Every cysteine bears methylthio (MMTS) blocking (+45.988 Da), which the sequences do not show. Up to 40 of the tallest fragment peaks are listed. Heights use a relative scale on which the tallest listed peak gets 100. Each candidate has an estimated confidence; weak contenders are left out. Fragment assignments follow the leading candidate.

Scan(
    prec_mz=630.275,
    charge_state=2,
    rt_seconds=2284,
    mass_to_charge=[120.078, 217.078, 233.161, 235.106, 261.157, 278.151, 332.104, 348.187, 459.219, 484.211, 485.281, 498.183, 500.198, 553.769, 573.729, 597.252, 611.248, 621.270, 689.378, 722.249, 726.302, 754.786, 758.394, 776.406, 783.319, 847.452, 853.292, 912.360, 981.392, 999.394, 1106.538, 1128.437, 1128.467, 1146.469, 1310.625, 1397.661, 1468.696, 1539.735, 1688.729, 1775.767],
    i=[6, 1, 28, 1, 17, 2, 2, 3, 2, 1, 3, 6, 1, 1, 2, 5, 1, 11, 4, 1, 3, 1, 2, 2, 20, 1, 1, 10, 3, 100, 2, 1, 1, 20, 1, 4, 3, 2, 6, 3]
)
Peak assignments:
| m/z | ion |
|---|---|
| 278.151 | y2 |
| 498.183 | y4 |
| 597.252 | y5 |
| 726.302 | y6 |
| 783.319 | y7 |
| 912.360 | y8 |
| 999.394 | y9 |
| 500.198 | y9++ |
| 1146.469 | y10 |
| 573.729 | y10++ |
| 261.157 | b2 |
| 348.187 | b3 |
| 981.392 | y9-H2O |
| 1128.467 | y10-H2O |
| 459.219 | b4-H2O |
| 233.161 | a2 |
| 621.270 | parent-H2O++ |
| 217.078 | int SE |
| 235.106 | int FS |
| 120.078 | imm. F |
ID: IFSEGEVCAMK
P(correct): 0.99
Mods: only the fixed ones; Chemical formula: C53H86N12O17S3; Explained intensity: 84%; Backbone bonds with an ion: 8 of 10; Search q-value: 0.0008; Protein: Ubiquitin carboxyl-terminal hydrolase (Tb10.70.5540, Q38C23); Position in protein: 337-347; Precursor neutral mass: 1258.535 Da

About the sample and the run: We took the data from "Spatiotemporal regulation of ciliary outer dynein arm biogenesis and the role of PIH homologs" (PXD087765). The sample originates from Trypanosoma brucei. Protease for the digest: trypsin. Measurements were performed with TripleTOF 5600 as the instrument.